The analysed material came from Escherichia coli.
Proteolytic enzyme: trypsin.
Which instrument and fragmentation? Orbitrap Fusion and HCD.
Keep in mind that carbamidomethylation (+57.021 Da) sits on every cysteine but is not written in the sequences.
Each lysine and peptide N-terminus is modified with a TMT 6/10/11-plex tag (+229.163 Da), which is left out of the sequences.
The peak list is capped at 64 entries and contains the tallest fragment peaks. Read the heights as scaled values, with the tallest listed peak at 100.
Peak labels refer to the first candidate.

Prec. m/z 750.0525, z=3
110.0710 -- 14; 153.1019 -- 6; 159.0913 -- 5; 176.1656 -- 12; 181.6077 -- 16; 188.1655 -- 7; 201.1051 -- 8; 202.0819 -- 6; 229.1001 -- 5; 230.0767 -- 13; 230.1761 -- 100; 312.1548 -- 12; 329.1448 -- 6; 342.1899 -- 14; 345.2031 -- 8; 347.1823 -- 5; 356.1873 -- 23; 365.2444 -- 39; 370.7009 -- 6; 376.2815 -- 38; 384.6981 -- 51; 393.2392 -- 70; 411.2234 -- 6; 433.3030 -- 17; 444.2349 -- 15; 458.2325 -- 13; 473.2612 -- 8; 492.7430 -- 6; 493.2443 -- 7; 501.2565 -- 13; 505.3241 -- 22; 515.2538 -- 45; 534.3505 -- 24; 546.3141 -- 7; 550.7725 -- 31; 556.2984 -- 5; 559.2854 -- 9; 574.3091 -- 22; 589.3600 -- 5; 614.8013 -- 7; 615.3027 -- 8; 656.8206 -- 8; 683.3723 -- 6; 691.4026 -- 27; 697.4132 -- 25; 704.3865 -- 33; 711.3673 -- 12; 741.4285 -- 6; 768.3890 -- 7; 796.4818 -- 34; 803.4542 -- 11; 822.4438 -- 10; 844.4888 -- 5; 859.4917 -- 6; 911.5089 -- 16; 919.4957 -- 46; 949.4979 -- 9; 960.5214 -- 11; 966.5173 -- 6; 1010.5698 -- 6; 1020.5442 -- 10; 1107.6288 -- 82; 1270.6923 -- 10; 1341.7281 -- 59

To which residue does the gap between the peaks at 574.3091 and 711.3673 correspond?
The spacing comes out at 137.0582. That corresponds to histidine (H), residue mass 137.0589.

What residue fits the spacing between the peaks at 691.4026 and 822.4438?
The spacing of 131.0412 matches methionine (M), whose residue mass is 131.0405.

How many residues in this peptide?
Its length is 16 residues.

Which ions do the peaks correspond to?
110.0710 -> immonium H | 159.0913 -> immonium W | 345.2031 -> b1 | 347.1823 -> b5-H2O²⁺ | 356.1873 -> b5²⁺ | 376.2815 -> y1 | 384.6981 -> b6²⁺ | 458.2325 -> b7²⁺ | 473.2612 -> b3 | 505.3241 -> y2 | 515.2538 -> b8²⁺ | 546.3141 -> a4 | 550.7725 -> b9²⁺ | 556.2984 -> b4-H2O | 574.3091 -> b4 | 614.8013 -> b10²⁺ | 615.3027 -> b10²⁺ M+1 | 656.8206 -> b11-NH3²⁺ | 683.3723 -> a5 | 691.4026 -> y3 | 711.3673 -> b5 | 768.3890 -> b6 | 822.4438 -> y4 | 919.4957 -> y5 | 1020.5442 -> y6

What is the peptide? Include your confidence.
1) DAGTHGFNAQTPMWEK (confidence 99%)

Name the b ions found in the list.
b1, b3, b4, b5, b6, b7, b8, b9 and b10.

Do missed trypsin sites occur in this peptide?
The peptide contains none.

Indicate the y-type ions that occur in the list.
y1, y2, y3, y4, y5 and y6.